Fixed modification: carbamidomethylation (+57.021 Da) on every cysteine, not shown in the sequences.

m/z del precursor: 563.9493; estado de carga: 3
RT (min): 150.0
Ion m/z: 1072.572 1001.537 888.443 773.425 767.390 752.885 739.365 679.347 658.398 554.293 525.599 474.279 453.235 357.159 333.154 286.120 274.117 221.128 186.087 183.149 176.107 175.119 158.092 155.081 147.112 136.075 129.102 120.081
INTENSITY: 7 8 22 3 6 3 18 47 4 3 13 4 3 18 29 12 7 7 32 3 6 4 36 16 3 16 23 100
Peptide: NAFPGMAIDDAINGRK [99%]
Molecular formula: C72H116N22O23S
Monoisotopic mass: 1688.8304 Da
Precursor error: -2.6 ppm
Matched intensity: 77%
Backbone bonds with an ion: 8 of 15
From protein: Response regulator (PP_5324, Q88C59)
Organism: Pseudomonas putida
Measured neutral mass: 1688.826 Da
Order not fixed by the main ion series: N1-A2, P4-M6, I8-D9, A11-I12, N13-R15
Ions assigned: {"120.081": "Imm-F", "129.102": "y1-18", "147.112": "y1", "155.081": "PG internal", "158.092": "a2", "186.087": "b2", "286.120": "PGM internal", "333.154": "b3", "357.159": "PGMA internal", "453.235": "y13^3", "474.279": "y4", "658.398": "y6", "679.347": "y13^2", "752.885": "y14^2", "773.425": "y7", "1001.537": "y9", "1072.572": "y10"}

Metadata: Sample origin: Pseudomonas putida KT2440. Conditions of this sample: strain: PaW85 (KT2440 isogenic); material: whole cells; genotype: wild type; medium: M9 glucose + casamino acids; time: mid-log phase. Proteolytic enzyme: trypsin. Instrument of acquisition: LTQ Orbitrap XL.